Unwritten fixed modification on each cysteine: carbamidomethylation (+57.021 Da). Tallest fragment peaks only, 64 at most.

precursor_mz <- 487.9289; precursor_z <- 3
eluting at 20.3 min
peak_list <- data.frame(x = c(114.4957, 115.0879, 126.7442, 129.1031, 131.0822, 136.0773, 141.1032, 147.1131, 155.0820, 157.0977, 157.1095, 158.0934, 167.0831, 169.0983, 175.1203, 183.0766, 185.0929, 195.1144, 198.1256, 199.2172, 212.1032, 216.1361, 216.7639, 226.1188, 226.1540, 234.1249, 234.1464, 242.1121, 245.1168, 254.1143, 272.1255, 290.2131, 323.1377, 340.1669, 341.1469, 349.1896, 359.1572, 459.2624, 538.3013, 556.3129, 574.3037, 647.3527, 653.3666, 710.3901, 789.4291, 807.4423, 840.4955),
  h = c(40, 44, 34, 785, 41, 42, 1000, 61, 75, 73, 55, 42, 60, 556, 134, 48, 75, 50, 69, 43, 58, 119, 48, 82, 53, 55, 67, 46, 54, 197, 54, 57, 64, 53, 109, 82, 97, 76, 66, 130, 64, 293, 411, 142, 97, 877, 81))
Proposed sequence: APPSSSKPGPPPQSK (confidence 0.99)
Error: +1.7 ppm
Backbone bonds with an ion: 8 of 14
Protein: Serine/threonine-protein kinase PAK 6 (PAK6, Q9NQU5)
Species: Homo sapiens
Precursor neutral mass: 1460.765 Da
Assignments: 147.11 is y1 +K, 234.15 is y2 +S, 459.26 is y4 +PQ, 556.31 is y5 +P, 653.37 is y6 +P, 710.39 is y7 +G, 807.44 is y8 +P, 647.35 is y13^2, 169.10 is b2 +AP, 129.10 is y1-18, 216.14 is y2-18, 538.30 is y5-18, 789.43 is y8-18, 141.10 is a2, 155.08 is PG internal, 157.10 is PS-28 internal, 167.08 is PS-18 internal, 185.09 is PS internal, 195.11 is PP internal, 198.13 is PQ-28 internal, 226.12 is PQ internal, 254.11 is PSS-18 internal, 272.13 is PSS internal, 349.19 is PGPP internal, 359.16 is PSSS internal, 574.30 is PGPPPQ internal

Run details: The sample comes from Homo sapiens. Fragmented using HCD.